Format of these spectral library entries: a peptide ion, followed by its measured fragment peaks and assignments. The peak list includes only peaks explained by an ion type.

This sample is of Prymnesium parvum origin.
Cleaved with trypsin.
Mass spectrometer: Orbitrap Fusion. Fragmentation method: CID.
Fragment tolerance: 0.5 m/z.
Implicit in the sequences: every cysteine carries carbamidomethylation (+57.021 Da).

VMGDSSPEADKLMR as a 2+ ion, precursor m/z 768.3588
419.18	10	y3
514.81	9	y9-H2O²⁺
547.38	40	y4
559.37	10	b11²⁺ or b6-H2O
567.23	8	y10²⁺
653.19	25	y12²⁺
662.37	8	y5
718.95	14	y13²⁺
733.30	10	y6
759.35	58	p-H2O²⁺
959.56	100	y8
1046.51	26	y9
1133.74	16	y10
1305.59	23	y12
1361.62	9	b13
How sure: 0.99

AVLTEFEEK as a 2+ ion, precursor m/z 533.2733
171.08	29	b2
284.20	26	b3
357.22	12	a4
385.34	19	b4
448.31	30	y7²⁺
524.29	58	p-H2O²⁺
552.27	10	y4
681.30	18	y5
682.16	10	y5+i
782.34	27	y6
895.44	100	y7
896.44	47	y7+i
How sure: 0.99

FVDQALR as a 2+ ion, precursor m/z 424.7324
175.15	4	y1
219.22	45	a2
247.17	32	b2
288.25	5	y2
359.33	8	y3
362.16	6	b3
415.72	16	p-H2O²⁺
487.38	6	y4
490.21	3	b4
561.33	3	b5
602.39	100	y5
674.40	3	b6
701.38	4	y6
How sure: 0.99